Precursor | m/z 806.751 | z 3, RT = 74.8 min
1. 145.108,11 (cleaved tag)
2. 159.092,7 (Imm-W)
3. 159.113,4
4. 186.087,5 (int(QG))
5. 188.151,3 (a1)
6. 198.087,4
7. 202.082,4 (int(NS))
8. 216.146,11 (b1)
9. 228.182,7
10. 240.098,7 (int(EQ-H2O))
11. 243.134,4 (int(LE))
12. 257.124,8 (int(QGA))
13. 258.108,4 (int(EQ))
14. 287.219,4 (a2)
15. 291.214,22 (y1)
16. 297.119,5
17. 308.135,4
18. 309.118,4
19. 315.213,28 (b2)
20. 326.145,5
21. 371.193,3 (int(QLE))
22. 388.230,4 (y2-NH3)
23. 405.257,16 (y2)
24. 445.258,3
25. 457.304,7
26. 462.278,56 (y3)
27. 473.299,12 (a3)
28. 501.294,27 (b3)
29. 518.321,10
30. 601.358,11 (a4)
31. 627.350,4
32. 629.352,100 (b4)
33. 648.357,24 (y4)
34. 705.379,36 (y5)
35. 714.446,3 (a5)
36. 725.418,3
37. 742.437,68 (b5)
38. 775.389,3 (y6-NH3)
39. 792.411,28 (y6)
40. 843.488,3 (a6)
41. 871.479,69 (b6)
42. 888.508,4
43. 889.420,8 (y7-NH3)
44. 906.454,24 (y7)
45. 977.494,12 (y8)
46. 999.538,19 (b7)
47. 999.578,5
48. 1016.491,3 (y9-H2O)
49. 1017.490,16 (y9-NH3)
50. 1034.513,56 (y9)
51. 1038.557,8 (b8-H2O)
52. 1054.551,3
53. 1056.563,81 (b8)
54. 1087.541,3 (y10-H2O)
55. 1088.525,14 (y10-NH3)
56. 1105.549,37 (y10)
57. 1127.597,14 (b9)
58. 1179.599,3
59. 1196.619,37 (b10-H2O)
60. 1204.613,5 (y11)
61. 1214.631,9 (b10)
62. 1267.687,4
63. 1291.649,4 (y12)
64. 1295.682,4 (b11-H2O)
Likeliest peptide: [+144.1021]-AVWQLEQGASVAGANSGWGNK[+144.1021]
Certainty: firm, 99%
Other possibilities: n/a
Monoisotopic mass: 2417.2331 Da

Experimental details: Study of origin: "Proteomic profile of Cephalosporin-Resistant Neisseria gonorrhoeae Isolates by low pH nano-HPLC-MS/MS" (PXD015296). Sample origin: Neisseria gonorrhoeae. The sample: material: cells; medium: GC agar; time: 20 h growth; extract: whole-cell lysate, tryptic peptides; itraq channels: reference strain ATCC 49226 (114) and three cephalosporin-resistant clinical isolates (115, 116, 117). The digesting enzyme was trypsin. The mass spectrometer was Q Exactive.